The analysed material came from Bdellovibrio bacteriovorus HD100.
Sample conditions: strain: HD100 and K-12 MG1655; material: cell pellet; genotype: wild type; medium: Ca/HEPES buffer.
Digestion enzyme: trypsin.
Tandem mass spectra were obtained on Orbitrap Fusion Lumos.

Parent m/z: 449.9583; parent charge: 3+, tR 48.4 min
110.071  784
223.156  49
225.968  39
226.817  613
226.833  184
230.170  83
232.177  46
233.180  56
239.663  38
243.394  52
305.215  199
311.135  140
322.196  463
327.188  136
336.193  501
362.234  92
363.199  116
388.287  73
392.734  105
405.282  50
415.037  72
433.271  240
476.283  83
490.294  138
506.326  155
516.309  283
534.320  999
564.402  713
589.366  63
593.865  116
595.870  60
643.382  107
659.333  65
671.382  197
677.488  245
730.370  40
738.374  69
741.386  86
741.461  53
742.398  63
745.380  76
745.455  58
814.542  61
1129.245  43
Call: [TMTpro]-GATHLLK[TMTpro]
How sure: high, 99%
Next best: n/a
Elemental formula: C49[13C]14H108N12[15N]4O15
Monoisotopic mass: 1346.8531 Da
Error: -0.0 ppm
Protein: Possible GTP cyclohydrolase II (Bd1094, Q6MNY1)
Protein's organism: Bdellovibrio bacteriovorus
Precursor neutral mass: 1346.853 Da
Ion assignments: imm H (110.071), cleaved tag (305.215), b_4-H2O 2+ (327.188), b_4 2+ (336.193), b_1 (362.234), b_5 2+ (392.734), a_2 (405.282), b_2 (433.271), a_3 (506.326), b_3-H2O (516.309), b_3 (534.320), y_2 (564.402), a_4 (643.382), b_4 (671.382), y_3 (677.488), y_4 (814.542)